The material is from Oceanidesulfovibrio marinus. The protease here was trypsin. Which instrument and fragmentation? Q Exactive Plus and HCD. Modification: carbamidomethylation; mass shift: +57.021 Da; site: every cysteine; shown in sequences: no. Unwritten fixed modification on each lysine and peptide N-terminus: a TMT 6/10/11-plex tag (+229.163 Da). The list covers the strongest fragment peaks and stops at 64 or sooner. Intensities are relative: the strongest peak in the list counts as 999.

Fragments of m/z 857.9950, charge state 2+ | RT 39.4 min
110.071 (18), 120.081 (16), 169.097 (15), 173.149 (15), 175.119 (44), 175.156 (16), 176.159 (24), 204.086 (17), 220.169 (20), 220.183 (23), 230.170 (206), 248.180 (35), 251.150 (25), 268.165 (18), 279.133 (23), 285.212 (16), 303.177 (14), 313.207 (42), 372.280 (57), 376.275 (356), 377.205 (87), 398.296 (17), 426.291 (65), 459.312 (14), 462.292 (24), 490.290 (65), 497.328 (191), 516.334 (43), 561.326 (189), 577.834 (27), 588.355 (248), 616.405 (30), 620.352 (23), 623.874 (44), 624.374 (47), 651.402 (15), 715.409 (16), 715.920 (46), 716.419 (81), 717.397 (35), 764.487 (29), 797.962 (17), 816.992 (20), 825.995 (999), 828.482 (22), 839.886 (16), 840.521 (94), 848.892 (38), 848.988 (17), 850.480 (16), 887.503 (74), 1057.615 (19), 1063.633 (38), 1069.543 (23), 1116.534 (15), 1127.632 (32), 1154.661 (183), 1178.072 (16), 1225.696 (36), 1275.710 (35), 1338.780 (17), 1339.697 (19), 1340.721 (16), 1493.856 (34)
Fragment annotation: 376.275 is y1+; 588.355 is y3+; 717.397 is y4+; 887.503 is y6+; 1057.615 is y8+; 1154.661 is y9+; 577.834 is y9++; 1225.696 is y10+; 1338.780 is y11+; 377.205 is b1+; 490.290 is b2+; 561.326 is b3+; 828.482 is b6+; 1127.632 is b9+; 426.291 is b2-CH4SO+; 497.328 is b3-CH4SO+; 651.402 is b5-CH4SO+; 764.487 is b6-CH4SO+; 1063.633 is b9-CH4SO+; 1275.710 is b11-CH4SO+; 462.292 is a2+; 825.995 is parent-CH4SO++; 848.988 is parent-H2O++; 268.165 is internal PGI; 230.170 is intact tag
Peptide: M[Oxidation]IAPGIGLEPDK [99%]
Modifications: oxidation on M1; Chemical formula: C71[13C]8H133N15[15N]2O22S; Precursor mass error: +0.8 ppm; Measured neutral mass: 1713.975 Da; Residues whose order the peaks leave open: G5-I6, G7-L8, P10-D11